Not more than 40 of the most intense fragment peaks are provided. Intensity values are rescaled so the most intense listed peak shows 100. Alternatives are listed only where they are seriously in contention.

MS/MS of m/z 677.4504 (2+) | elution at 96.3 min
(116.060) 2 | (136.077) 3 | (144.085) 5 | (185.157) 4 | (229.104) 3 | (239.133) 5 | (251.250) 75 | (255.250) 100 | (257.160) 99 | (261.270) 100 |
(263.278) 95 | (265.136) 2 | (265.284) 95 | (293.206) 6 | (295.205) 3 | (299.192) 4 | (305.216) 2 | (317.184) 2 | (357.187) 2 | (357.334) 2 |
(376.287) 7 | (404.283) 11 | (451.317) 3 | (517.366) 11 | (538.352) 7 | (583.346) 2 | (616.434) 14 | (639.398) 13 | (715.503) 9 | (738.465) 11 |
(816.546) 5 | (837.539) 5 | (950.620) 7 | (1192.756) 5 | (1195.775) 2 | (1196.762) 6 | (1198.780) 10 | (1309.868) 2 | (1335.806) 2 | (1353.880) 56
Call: (+304.21)-VLVVTSK(+304.21)
ID confidence: probable, 90%
Formula: C50[13C]14H114N10[15N]4O16; Monoisotopic mass: 1352.8888 Da; Mass error: -1.9 ppm; Explained intensity: 13%; Bonds covered: 6 of 6; Precursor neutral mass: 1352.886 Da
Ions assigned:
ion	m/z
cleaved tag	305.216
a1	376.287
b1	404.283
y1	451.317
b2	517.366
y2	538.352
b3	616.434
y3	639.398
b4	715.503
y4	738.465
b5	816.546
y5	837.539
y6	950.620

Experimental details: This one is from Cricetulus griseus. Cleaved with trypsin. Acquired on timsTOF Pro.